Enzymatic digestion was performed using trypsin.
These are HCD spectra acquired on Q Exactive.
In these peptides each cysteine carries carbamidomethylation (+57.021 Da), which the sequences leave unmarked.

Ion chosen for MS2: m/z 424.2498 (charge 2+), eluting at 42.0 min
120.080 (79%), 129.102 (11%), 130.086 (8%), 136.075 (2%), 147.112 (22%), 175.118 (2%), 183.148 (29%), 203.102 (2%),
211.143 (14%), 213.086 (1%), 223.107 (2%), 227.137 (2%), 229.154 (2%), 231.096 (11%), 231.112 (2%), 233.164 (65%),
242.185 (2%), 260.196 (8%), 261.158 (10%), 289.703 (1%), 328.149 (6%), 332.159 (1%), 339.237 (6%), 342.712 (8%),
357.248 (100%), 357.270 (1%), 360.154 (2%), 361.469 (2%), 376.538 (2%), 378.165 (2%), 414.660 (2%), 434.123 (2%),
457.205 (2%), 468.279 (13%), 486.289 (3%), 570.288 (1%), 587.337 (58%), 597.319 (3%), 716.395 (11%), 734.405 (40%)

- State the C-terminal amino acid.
  Lysine, i.e. K.

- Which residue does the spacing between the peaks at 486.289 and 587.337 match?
  Between the peaks lies a gap of 101.048, matching threonine (T), for which the residue mass is 101.048.

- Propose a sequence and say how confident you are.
  - LFTEPIK (0.99)

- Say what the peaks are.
  357.248 y3, 120.080 imm F, 233.164 a2, 587.337 y5, 734.405 y6, 183.148 PI-CO internal, 147.112 y1, 211.143 PI internal, 468.279 y4-H2O, 129.102 y1-H2O, 716.395 y6-H2O, 231.096 TE internal, 261.158 b2, 130.086 y1-NH3, 260.196 y2, 328.149 TEP internal, 339.237 y3-H2O, 486.289 y4, 203.102 TE-CO internal, 360.154 FTE-H2O internal, 242.185 y2-H2O, 378.165 FTE internal, 213.086 TE-H2O internal, 570.288 b5-H2O